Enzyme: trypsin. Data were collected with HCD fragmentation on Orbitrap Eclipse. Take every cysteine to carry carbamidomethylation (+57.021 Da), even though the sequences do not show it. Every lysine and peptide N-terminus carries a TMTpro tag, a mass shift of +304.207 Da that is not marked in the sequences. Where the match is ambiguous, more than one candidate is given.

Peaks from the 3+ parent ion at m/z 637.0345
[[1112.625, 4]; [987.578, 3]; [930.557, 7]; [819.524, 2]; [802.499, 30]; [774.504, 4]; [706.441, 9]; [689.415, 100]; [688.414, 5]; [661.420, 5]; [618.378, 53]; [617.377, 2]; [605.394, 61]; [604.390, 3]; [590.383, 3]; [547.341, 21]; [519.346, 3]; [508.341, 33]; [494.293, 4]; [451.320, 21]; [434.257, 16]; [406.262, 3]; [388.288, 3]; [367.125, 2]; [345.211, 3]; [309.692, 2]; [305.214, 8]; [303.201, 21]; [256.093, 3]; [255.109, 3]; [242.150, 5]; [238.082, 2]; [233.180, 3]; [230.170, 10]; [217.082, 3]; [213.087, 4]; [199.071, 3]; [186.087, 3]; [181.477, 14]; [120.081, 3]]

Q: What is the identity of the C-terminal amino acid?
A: Residue: lysine (K).

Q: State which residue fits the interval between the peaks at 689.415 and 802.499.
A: The gap equals 113.084 and corresponds to leucine or isoleucine (L/I), which has a residue mass of 113.084.

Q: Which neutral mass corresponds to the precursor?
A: 1908.082 Da, where the mass equals 3 times (m/z − 1.00728).

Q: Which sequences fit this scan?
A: ELAALQGSETPGK (99%)

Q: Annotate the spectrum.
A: 451.32 is y1; 508.34 is y2; 605.39 is y3; 303.20 is y3^2; 706.44 is y4; 434.26 is b1; 547.34 is b2; 618.38 is b3; 689.42 is b4; 802.50 is b5; 930.56 is b6; 987.58 is b7; 345.21 is y4-17^2; 406.26 is a1; 519.35 is a2; 590.38 is a3; 661.42 is a4; 774.50 is a5; 186.09 is int. QG; 199.07 is int. SE-18; 217.08 is int. SE; 242.15 is int. LQ; 305.21 is cleaved tag

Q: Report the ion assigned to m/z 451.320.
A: Peak m/z 451.320 -> y1: the last residue (K), charge 1+.